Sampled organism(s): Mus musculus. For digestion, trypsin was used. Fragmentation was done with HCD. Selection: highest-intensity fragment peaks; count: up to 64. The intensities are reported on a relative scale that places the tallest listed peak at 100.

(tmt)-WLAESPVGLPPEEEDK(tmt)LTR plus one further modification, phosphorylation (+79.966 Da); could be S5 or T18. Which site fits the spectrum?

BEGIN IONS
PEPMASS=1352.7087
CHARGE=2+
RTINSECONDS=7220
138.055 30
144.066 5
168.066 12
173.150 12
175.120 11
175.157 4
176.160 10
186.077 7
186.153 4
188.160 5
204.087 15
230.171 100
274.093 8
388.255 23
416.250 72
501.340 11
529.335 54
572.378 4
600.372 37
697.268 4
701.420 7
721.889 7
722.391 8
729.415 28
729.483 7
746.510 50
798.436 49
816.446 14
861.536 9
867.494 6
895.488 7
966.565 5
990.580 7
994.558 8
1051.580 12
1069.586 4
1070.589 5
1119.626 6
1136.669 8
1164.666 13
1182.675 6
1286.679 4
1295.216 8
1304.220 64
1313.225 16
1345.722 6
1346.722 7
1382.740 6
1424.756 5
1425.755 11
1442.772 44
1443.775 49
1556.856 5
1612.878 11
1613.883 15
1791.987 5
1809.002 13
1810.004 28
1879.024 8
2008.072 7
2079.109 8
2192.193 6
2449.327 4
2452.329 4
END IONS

The modification must be on S5, not on T18, to fit y4 at 746.510, y10 at 1442.772 and y14 at 1809.002. It is on S5, making the peptide (tmt)-WLAES(ph)PVGLPPEEEDK(tmt)LTR.

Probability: 0.99
Assignments:
175.120	y1
746.510	y4
861.536	y5
990.580	y6
1119.626	y7
1345.722	y9
1442.772	y10
721.889	y10++
1612.878	y12
1809.002	y14
416.250	b1
529.335	b2
600.372	b3
729.415	b4
729.483	y4-NH3
1424.756	y10-H2O
1425.755	y10-NH3
1791.987	y14-NH3
798.436	b5-H3PO4
895.488	b6-H3PO4
994.558	b7-H3PO4
1051.580	b8-H3PO4
1164.666	b9-H3PO4
388.255	a1
501.340	a2
572.378	a3
701.420	a4
697.268	PPEEED internal
230.171	tag ion
722.391	y10++ isotope
1346.722	y9 isotope
1443.775	y10 isotope
1613.883	y12 isotope
1810.004	y14 isotope